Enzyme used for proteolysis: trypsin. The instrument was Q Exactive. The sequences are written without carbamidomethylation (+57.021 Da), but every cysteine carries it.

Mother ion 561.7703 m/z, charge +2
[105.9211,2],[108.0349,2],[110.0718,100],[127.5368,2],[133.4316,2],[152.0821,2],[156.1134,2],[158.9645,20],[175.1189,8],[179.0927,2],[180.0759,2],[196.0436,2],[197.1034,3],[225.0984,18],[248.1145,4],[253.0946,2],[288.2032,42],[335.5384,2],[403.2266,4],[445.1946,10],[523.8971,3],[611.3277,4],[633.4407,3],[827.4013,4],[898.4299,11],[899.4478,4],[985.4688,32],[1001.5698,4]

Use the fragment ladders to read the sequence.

The 2+ precursor at m/z 561.7703 corresponds to a neutral mass of 1121.526 Da.

Starting from water plus a proton (19.018), the y series reads from the C-terminus:
y1 175.1189: +156.1011 = R
y2 288.2032: +113.0843 = L/I
y3 403.2266: +115.0234 = D
y5 611.3277: +208.1011 = a gap that could be A + H
y7 827.4013: +216.0736 = a gap that could be D + T, or E + S
y8 898.4299: +71.0286 = A
y9 985.4688: +87.0389 = S
Spacing between the final y ion and MH+: 137.06 = H

Reading, N- to C-terminus: HSA[216.0736][208.1011]DLR (unresolved stretches are given as masses). Any L could be I.

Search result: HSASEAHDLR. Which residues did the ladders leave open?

SE accounts for the 216.0736 gap (calc. 216.075).
AH accounts for the 208.1011 gap (calc. 208.096).
Whole peptide: calculated 1121.521 Da, measured 1121.526.

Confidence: confident, 99%
Peak assignments:
- 175.1189: y1
- 288.2032: y2
- 403.2266: y3
- 611.3277: y5
- 827.4013: y7
- 898.4299: y8
- 985.4688: y9
- 225.0984: b2
- 197.1034: a2
- 253.0946: internal-HD
- 110.0718: immonium H